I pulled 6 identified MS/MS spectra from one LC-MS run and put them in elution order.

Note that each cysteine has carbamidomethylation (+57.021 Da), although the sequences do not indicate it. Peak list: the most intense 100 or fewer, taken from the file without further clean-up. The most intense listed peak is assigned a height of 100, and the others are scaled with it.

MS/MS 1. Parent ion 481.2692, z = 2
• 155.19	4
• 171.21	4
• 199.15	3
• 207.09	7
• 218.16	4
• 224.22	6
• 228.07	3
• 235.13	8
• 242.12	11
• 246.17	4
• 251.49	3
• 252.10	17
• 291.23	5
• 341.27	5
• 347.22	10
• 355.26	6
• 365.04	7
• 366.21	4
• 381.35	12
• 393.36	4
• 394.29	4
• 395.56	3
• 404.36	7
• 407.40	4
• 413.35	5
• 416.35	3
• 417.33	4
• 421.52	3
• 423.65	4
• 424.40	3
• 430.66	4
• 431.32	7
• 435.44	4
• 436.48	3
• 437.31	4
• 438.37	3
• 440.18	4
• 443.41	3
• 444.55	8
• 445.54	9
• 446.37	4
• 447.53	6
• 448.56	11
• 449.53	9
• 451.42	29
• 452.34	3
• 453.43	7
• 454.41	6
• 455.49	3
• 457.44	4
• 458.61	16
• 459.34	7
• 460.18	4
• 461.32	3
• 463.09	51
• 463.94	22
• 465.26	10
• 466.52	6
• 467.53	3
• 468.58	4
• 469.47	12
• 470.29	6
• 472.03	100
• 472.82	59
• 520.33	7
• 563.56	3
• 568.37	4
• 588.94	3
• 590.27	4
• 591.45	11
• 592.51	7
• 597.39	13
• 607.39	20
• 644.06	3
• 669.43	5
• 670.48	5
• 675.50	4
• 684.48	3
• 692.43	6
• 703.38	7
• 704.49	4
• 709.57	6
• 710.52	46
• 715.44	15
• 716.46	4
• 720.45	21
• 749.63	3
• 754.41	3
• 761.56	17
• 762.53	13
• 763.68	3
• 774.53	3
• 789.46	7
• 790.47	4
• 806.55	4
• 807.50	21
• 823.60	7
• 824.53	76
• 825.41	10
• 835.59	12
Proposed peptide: HNLNQLSK(+8.01) (secure, 99%)
Peaks accounted for: 155.19 [y1]; 242.12 [y2]; 355.26 [y3]; 597.39 [y5]; 710.52 [y6]; 824.53 [y7]; 252.10 [b2]; 607.39 [b5]; 720.45 [b6]; 807.50 [b7]; 465.26 [y4-18]; 806.55 [y7-18]; 235.13 [b2-17]; 347.22 [b3-18]; 703.38 [b6-17]; 789.46 [b7-18]; 472.03 [parent-18^2+]; 704.49 [b6-17 13C]; 825.41 [y7 13C]

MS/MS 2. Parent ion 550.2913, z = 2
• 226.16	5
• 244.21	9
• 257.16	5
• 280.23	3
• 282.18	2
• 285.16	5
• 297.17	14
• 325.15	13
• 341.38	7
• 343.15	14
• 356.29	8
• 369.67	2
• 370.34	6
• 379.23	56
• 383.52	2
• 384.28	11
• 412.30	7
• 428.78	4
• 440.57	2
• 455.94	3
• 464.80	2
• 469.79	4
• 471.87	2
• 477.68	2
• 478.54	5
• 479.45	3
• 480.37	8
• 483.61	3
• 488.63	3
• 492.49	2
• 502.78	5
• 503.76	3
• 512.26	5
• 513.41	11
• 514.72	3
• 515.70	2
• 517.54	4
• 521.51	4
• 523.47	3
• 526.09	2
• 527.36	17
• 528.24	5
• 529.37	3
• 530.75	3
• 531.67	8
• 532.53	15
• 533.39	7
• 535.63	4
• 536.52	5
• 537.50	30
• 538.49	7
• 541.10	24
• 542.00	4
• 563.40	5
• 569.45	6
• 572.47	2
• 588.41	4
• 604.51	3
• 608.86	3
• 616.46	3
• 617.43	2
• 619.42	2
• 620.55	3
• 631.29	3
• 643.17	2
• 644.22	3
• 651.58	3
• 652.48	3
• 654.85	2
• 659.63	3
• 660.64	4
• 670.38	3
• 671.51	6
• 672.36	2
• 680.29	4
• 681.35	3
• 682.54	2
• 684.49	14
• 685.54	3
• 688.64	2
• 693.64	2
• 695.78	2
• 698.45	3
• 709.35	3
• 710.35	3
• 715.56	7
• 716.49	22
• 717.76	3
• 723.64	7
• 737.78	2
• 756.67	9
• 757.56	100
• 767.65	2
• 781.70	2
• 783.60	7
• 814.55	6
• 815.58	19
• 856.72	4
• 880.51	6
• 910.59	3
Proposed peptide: ENVPFTAGVR(+10.01) (secure, 99%)
Peaks accounted for: 341.38 [y3]; 513.41 [y5]; 757.56 [y7]; 379.23 [y7^2+]; 244.21 [b2]; 343.15 [b3]; 226.16 [b2-18]; 325.15 [b3-18]; 670.38 [b6-18]

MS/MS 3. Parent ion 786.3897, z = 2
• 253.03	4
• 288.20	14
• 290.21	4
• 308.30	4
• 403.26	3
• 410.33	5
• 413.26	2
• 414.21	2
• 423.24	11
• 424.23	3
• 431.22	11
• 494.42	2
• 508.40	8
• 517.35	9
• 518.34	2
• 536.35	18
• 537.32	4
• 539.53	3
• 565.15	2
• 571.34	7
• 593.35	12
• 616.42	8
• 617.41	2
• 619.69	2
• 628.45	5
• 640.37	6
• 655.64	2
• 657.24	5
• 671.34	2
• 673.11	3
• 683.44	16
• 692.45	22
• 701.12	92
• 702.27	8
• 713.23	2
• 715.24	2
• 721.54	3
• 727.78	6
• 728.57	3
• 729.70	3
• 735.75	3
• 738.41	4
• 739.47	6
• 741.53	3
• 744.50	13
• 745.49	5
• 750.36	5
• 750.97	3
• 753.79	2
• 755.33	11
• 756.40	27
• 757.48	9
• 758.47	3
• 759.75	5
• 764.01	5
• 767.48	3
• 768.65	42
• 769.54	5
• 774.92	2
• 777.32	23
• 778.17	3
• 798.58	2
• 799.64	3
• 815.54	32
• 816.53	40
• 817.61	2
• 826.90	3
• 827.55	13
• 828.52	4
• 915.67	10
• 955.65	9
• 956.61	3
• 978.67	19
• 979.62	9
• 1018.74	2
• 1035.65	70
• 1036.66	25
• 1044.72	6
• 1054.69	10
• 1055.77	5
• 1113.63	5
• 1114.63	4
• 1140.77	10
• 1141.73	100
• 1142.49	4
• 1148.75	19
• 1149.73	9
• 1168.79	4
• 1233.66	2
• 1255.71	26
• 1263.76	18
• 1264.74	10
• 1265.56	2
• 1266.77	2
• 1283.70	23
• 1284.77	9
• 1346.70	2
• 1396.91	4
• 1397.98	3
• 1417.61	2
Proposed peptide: AVHDLGYAQVNDIR as its M+1 isotope (probable, 85%)
Peaks accounted for: 288.20 [y2]; 403.26 [y3]; 517.35 [y4]; 616.42 [y5]; 744.50 [y6]; 815.54 [y7]; 978.67 [y8]; 1035.65 [y9]; 1148.75 [y10]; 1263.76 [y11]; 701.12 [y12^2+]; 308.30 [b3]; 423.24 [b4]; 536.35 [b5]; 593.35 [b6]; 756.40 [b7]; 827.55 [b8]; 955.65 [b9]; 1054.69 [b10]; 1168.79 [b11]; 1283.70 [b12]; 1396.91 [b13]; 798.58 [y7-17]; 290.21 [b3-18]; 738.41 [b7-18]; 508.40 [a5]; 1255.71 [a12]; 777.32 [parent-18^2+]; 424.23 [b4 13C]; 537.32 [b5 13C]; 617.41 [y5 13C]; 745.49 [y6 13C]; 757.48 [b7 13C]; 828.52 [b8 13C]; 956.61 [b9 13C]; 979.62 [y8 13C]; 1055.77 [b10 13C]; 1149.73 [y10 13C]; 1264.74 [y11 13C]; 1284.77 [b12 13C]; 1397.98 [b13 13C]

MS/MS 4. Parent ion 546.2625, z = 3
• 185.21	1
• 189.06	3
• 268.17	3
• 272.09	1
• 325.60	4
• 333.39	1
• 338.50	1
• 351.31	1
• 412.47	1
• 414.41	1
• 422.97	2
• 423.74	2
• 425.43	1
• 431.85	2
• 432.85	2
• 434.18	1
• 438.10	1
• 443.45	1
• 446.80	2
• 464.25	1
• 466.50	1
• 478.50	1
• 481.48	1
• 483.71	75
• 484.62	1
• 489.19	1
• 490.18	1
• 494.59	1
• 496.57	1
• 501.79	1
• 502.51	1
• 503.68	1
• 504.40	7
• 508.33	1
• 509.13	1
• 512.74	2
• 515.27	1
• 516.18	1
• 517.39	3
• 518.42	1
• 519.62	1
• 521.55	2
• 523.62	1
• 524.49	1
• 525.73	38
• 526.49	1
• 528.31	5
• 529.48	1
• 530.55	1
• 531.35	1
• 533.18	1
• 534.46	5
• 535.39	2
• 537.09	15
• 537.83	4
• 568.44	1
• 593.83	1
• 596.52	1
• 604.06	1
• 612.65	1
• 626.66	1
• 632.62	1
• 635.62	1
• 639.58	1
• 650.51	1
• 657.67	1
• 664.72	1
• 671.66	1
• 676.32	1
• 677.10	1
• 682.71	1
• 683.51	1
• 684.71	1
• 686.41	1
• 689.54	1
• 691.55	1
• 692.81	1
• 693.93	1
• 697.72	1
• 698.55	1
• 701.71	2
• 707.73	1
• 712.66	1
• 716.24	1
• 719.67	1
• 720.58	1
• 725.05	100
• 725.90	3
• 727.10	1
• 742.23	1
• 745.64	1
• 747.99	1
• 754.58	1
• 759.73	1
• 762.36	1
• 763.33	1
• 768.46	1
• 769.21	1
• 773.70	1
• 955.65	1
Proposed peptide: TSPQYESFHELYK(+8.01) (secure, 98%)
Peaks accounted for: 725.05 [y11^2+]; 483.71 [y11^3+]; 189.06 [b2]; 268.17 [b3-18]

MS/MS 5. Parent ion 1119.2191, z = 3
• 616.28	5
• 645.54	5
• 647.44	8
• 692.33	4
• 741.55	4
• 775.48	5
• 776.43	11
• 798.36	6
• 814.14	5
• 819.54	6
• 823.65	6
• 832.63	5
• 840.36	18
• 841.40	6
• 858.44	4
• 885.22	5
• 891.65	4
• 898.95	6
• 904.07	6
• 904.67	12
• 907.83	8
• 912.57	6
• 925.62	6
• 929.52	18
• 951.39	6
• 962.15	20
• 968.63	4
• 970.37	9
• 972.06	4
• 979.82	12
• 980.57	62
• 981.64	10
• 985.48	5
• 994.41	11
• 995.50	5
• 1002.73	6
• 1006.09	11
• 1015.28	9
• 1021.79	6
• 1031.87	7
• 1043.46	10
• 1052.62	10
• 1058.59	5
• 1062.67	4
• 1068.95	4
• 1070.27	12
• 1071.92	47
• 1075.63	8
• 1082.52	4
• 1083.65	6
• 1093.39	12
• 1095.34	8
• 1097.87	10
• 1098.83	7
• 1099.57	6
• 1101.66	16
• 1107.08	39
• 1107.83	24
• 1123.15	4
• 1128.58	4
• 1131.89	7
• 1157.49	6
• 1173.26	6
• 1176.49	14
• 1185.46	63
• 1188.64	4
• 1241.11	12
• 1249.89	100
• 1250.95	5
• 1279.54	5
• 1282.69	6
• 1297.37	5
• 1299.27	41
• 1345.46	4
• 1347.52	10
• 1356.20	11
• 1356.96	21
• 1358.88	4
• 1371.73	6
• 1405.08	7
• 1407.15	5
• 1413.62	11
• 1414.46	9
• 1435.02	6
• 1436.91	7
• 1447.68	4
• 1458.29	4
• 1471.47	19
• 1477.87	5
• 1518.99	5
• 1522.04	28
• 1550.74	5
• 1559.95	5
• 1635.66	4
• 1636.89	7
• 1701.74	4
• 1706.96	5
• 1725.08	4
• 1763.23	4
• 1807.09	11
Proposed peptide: EALTDDNVEGVAGYDGLSLSQQIPLSEHVYK(+8.01) (secure, 99%)
Peaks accounted for: 980.57 [y8]; 1093.39 [y9]; 1436.91 [y12]; 1636.89 [y14]; 1807.09 [y16]; 1043.46 [y18^2+]; 1071.92 [y19^2+]; 1107.08 [y20^2+]; 1185.46 [y22^2+]; 1249.89 [y23^2+]; 1299.27 [y24^2+]; 1356.20 [y25^2+]; 1413.62 [y26^2+]; 1471.47 [y27^2+]; 1522.04 [y28^2+]; 1052.62 [y29^3+]; 858.44 [b8]; 1075.63 [y9-18]; 840.36 [b8-18]; 970.37 [b9-17]; 1241.11 [y23-17^2+ or y23-18^2+]; 981.64 [y8 13C]

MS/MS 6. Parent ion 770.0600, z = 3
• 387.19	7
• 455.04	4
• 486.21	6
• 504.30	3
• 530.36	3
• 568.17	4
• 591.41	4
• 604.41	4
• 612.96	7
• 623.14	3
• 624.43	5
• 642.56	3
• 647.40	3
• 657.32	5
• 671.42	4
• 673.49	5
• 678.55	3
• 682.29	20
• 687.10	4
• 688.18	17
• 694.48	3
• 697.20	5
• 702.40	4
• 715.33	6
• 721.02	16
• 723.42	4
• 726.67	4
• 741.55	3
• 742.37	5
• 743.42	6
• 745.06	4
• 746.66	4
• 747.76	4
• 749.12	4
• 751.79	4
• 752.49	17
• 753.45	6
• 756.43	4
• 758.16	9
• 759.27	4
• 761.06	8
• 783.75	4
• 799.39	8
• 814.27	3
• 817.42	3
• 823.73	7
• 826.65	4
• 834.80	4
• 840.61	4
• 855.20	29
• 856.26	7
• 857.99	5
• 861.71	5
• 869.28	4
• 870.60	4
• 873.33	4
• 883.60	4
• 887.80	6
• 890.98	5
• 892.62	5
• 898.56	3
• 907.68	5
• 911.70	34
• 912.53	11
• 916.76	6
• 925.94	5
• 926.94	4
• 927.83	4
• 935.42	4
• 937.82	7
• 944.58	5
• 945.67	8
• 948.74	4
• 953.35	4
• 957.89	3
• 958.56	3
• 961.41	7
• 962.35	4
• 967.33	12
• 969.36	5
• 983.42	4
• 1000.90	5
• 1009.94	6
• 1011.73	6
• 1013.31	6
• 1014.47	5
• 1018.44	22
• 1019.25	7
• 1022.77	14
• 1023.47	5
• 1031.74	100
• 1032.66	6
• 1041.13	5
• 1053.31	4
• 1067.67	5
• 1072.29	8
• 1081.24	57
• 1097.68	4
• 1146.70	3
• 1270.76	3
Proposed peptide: SSFGYHIIK(+8.01)ADK(+8.01)PTDFNSEK(+8.01) (probable, 95%)
Peaks accounted for: 1081.24 [y9]; 682.29 [b12^2+]

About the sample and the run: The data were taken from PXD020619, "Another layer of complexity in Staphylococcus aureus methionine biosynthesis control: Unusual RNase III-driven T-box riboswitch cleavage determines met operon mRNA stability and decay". The sample analysed here came from Staphylococcus aureus subsp. aureus str. Newman. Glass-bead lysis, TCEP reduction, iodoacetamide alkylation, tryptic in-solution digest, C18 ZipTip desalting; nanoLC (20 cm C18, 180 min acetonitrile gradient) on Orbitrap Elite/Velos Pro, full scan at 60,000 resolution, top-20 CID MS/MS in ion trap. Proteins were cut into peptides with trypsin. Ions fragmented via CID. The fragment scans are low resolution (about ±0.5 m/z).